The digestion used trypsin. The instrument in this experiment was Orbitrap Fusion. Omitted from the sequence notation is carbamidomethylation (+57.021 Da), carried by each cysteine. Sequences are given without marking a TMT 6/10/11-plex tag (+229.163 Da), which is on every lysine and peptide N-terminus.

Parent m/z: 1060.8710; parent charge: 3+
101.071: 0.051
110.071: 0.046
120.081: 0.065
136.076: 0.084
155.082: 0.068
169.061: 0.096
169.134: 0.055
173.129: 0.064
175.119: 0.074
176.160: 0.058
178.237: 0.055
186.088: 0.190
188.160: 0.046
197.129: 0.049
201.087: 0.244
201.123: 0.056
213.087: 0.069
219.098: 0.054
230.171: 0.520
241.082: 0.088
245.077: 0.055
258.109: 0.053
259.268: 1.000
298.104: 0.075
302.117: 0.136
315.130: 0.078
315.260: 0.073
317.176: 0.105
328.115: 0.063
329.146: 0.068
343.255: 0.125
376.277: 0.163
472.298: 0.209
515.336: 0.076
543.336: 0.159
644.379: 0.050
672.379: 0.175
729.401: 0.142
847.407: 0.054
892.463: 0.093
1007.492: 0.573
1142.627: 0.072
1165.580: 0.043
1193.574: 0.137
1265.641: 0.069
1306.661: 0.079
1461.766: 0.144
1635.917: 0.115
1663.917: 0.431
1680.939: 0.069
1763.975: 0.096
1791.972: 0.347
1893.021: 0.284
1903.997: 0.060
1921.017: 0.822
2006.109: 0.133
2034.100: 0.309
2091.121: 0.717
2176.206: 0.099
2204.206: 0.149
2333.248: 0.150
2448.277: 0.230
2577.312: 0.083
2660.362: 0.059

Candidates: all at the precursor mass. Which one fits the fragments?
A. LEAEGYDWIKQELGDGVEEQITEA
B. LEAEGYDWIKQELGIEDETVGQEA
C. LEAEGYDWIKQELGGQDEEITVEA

Answer: B (LEAEGYDWIKQELGIEDETVGQEA).

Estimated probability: 0.99
Annotation: b12 (1921.017), b14 (2091.121), b7 (1007.492), cleaved tag (230.171), b10 (1663.917), b11 (1791.972), b13 (2034.100), a12 (1893.021), y2-18 (201.087), b17 (2448.277), b2 (472.298), int(GQ) (186.088), b4 (672.379), b3 (543.336), b16 (2333.248), b15 (2204.206), b5 (729.401), b8 (1193.574), a13 (2006.109), b1 (343.255), a10 (1635.917), a15 (2176.206), a11 (1763.975), b6 (892.463), immonium Y (136.076), b18 (2577.312), b9 (1306.661), int(GQE) (315.130), a3 (515.336), a1 (315.260), y3-18 (329.146), int(TV-28) (173.129), b12-17 (1903.997), b19-18 (2660.362), int(TV) (201.123), int(ED) (245.077), y2 (219.098), int(QE) (258.109), immonium Q (101.071), a4 (644.379), a8 (1165.580)